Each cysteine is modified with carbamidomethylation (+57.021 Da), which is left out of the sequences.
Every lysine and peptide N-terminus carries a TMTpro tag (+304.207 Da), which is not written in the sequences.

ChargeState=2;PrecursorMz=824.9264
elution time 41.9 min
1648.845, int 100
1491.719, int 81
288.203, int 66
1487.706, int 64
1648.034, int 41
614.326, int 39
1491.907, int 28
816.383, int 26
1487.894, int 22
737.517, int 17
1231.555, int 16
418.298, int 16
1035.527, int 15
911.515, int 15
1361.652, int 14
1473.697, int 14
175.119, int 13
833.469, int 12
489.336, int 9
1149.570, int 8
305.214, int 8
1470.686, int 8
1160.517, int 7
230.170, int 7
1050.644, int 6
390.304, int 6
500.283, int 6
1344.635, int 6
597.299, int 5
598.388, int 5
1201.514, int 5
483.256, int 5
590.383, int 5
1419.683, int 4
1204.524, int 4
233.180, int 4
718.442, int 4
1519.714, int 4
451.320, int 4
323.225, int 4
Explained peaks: 175.119 -> y1 +R; 288.203 -> y2 +L; 500.283 -> y4 +PD; 614.326 -> y5 +N; 816.383 -> y7 +SD; 1160.517 -> y10 +TQD; 1231.555 -> y11 +A; 418.298 -> b1 +L; 489.336 -> b2 +A; 590.383 -> b3 +T; 718.442 -> b4 +Q; 833.469 -> b5 +D; 1035.527 -> b7 +SD; 1149.570 -> b8 +N; 1361.652 -> b10 +PD; 483.256 -> y4-NH3; 597.299 -> y5-NH3; 1344.635 -> b10-NH3; 390.304 -> a1; 1648.845 -> p; 305.214 -> cleaved tag
Assignment: LATQDSDNPDLR
ID confidence: 99%
Also possible: none
Modified residues: only the fixed ones
Theoretical neutral mass: 1647.8389 Da
Precursor error: -0.4 ppm
Explained intensity: 53%
Cleavages seen: 9 of 11

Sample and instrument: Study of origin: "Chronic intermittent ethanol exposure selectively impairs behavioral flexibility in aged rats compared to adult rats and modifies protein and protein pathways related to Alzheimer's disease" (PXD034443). Taxon: Rattus norvegicus. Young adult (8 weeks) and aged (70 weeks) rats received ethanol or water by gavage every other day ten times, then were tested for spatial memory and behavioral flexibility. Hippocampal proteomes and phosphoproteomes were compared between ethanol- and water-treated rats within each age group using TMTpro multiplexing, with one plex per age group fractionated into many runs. Sample details: material: hippocampus; time: aged (70 weeks old at start); tmt mix: ethanol gavage and water gavage rats; fraction: 14. Proteins were cut into peptides with trypsin. The mass spectrometer used for acquisition was Q Exactive HF.